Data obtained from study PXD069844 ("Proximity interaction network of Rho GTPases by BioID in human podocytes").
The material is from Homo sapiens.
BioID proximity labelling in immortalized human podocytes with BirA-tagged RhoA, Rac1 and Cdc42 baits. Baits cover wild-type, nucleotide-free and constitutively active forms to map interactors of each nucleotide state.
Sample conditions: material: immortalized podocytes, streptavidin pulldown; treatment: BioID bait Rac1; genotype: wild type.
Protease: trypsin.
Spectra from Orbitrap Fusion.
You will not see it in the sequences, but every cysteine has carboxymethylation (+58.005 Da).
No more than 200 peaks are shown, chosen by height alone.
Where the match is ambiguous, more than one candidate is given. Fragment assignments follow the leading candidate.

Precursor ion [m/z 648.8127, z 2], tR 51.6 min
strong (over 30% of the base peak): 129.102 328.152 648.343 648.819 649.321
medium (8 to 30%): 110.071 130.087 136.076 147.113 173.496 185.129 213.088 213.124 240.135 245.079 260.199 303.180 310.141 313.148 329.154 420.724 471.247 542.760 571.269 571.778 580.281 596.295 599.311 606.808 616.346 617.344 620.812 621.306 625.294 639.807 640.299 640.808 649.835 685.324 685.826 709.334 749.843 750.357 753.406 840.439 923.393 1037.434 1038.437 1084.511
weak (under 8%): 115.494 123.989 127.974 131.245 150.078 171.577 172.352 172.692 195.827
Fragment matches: H immonium (110.07) | y1-H2O (129.10) | y1-NH3 (130.09) | y1 (147.11) | a2 (185.13) | b2 (213.12) | int(DE) (245.08) | y2 (260.20) | b3-H2O (310.14) | b3 (328.15) | b3 M+1 (329.15) | y7++ (420.72) | y9++ (542.76) | y5 (616.35) | y5 M+1 (617.34) | precursor-H2O++ (639.81) | precursor-NH3++ (640.30) | precursor++ (648.82) | precursor++ M+1 (649.32) | y6 (753.41) | y7 (840.44) | b8 (923.39) | b9 (1037.43) | b9 M+1 (1038.44) | y9 (1084.51)
Match: [+27.9949]-ALDESHNQNLK
Confidence: 80%